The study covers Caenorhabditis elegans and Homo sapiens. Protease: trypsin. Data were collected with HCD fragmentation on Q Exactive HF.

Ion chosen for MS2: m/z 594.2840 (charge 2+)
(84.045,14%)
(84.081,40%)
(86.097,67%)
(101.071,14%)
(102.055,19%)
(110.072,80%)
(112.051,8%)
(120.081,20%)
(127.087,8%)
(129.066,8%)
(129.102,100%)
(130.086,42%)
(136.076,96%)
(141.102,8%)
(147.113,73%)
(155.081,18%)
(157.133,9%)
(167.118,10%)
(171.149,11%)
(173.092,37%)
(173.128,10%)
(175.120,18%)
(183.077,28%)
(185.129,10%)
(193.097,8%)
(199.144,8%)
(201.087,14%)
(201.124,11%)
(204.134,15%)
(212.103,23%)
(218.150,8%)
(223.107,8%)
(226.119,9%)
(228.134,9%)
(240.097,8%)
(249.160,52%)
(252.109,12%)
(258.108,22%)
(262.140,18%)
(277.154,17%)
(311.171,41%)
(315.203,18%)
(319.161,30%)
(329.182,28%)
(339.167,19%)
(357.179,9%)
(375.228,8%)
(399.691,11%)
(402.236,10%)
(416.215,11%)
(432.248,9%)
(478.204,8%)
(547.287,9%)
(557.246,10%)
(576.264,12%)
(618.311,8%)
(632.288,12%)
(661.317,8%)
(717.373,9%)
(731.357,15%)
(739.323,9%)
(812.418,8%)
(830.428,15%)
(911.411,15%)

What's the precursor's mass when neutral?
Take the m/z, subtract 1.00728, multiply what remains by 2, and you get 1186.553 Da.

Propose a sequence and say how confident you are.
YLATYGAEDGK
Est. probability: 0.99

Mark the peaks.
84.045 (imm(E-H2O)) | 84.081 (imm(K-NH3)) | 86.097 (imm(L/I)) | 102.055 (imm(E)) | 129.102 (y1-H2O) | 130.086 (y1-NH3) | 136.076 (imm(Y)) | 147.113 (y1) | 204.134 (y2) | 240.097 (int(GAE-H2O)) | 249.160 (a2) | 258.108 (int(GAE)) | 277.154 (b2) | 319.161 (y3) | 576.264 (y6) | 739.323 (y7) | 911.411 (y9)